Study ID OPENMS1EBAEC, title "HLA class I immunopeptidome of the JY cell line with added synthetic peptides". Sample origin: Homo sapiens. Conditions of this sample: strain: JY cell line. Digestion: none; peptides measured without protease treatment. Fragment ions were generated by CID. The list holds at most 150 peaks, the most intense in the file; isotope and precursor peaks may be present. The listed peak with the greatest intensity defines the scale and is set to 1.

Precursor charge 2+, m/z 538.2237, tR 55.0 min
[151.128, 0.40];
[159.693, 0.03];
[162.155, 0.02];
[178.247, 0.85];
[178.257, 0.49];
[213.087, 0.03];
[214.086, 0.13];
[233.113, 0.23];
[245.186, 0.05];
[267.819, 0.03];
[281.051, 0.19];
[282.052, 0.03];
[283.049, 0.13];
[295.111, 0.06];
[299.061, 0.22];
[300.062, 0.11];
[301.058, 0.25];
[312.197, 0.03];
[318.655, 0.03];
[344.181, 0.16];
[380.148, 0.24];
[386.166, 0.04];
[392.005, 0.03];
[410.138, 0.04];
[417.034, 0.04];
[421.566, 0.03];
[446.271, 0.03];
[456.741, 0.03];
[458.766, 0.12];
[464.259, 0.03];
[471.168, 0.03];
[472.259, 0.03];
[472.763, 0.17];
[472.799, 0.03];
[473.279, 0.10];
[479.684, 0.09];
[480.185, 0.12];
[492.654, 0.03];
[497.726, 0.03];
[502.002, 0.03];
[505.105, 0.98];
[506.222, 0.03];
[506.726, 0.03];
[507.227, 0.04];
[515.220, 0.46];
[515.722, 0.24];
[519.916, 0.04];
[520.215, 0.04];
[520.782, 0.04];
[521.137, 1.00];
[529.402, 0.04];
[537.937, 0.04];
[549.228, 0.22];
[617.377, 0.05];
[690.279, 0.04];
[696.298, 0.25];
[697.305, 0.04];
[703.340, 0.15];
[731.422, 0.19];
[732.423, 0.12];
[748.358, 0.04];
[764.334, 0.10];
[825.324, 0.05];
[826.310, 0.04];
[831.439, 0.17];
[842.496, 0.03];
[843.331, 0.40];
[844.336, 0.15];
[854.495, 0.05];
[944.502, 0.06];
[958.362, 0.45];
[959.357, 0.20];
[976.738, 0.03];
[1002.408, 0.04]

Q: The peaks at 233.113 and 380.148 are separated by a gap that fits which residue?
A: For a gap of 147.035, the match is methionine (M) with oxidation, with residue mass 147.035.

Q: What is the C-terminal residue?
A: Valine [V].

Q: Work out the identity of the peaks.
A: y2 = 233.113 | y3 = 380.148 | b4 = 386.166 | internal FM[Oxidation]D = 410.138 | parent-64^2 = 506.222 | parent-64^2 isotope = 506.726 | b5 = 549.228 | y5 = 690.279 | b6 = 696.298 | b6 isotope = 697.305 | b7-18 = 825.324 | b7-17 = 826.310 | b7 = 843.331 | b7 isotope = 844.336 | b8 = 958.362 | b8 isotope = 959.357

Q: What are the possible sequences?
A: SPNSYFM[Oxidation]DV [0.99]